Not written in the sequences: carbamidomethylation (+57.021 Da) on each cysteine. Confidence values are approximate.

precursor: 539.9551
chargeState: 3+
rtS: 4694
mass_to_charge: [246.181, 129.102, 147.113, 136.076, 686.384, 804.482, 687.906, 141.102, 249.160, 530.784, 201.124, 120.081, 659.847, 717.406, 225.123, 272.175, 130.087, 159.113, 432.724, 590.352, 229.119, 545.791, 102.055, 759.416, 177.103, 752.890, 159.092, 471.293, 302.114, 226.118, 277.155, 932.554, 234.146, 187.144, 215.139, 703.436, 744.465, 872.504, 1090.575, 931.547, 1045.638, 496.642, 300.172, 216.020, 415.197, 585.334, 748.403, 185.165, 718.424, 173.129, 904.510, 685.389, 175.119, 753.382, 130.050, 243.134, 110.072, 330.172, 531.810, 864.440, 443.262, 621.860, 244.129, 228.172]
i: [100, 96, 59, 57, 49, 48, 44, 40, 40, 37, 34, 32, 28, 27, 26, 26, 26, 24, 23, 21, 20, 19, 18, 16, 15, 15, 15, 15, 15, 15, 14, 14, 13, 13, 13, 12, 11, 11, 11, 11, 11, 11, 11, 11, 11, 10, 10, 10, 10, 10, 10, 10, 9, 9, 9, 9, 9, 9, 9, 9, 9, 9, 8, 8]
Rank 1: IWDLADTDGKGVLSK (secure)
Mods: none
Chemical formula: C72H116N18O24
Backbone bonds with an ion: 7 of 14
Species: Mus musculus
Peak labels:
- 147.113: y1
- 234.146: y2
- 904.510: y9
- 1090.575: y11
- 545.791: y11(2+)
- 659.847: y13(2+)
- 752.890: y14(2+)
- 300.172: b2
- 415.197: b3
- 129.102: y1-H2O
- 130.087: y1-NH3
- 215.139: y4-NH3(2+)
- 272.175: a2
- 159.092: W immonium

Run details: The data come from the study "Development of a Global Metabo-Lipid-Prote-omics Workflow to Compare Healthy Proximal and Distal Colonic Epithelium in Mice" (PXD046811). Sample from Mus musculus. Sample conditions: genotype: wild type; health: healthy. The proteins had been digested by trypsin. The spectra come from Q Exactive HF-X, and fragmentation was by HCD.